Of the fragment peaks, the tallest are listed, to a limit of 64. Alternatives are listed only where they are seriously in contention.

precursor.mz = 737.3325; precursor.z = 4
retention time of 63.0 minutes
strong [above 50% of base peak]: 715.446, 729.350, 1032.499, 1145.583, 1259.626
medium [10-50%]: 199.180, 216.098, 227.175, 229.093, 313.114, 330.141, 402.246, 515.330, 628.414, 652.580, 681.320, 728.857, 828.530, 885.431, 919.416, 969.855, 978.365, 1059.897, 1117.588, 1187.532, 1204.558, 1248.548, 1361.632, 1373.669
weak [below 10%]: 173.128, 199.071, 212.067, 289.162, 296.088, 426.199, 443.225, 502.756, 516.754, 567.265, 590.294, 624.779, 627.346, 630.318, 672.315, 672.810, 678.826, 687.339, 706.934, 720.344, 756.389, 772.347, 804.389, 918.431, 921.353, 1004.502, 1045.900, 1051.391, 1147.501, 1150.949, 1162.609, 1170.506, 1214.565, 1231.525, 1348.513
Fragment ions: 289.162 -> y2; 402.246 -> y3; 515.330 -> y4; 628.414 -> y5; 652.580 -> b15^3; 706.934 -> b16^3; 715.446 -> y6; 828.530 -> y7; 921.353 -> b7; 969.855 -> b15-NH3^2; 978.365 -> b15^2; 1051.391 -> b16-NH3^2; 1059.897 -> b16^2; 1150.949 -> b18-H2O^2
Candidate peptides:
1. C(cam)C(cam)TK(cm)PESERM(ox)PC(cam)TEDYLSLILNR [less likely]
Measured neutral mass: 2945.301 Da

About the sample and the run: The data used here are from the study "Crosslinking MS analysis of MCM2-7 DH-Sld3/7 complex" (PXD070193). Species: Saccharomyces cerevisiae. Conditions of this sample: run type: fraction series; material: purified MCM2-7 double hexamer-Sld3/Sld7 protein complex; treatment: BS3 crosslinking; dose: 5 mM BS3; extract: tryptic peptides, size exclusion enriched crosslinked peptides; fraction: SEC fraction 8. Enzyme: trypsin. The instrument was Orbitrap Fusion Lumos.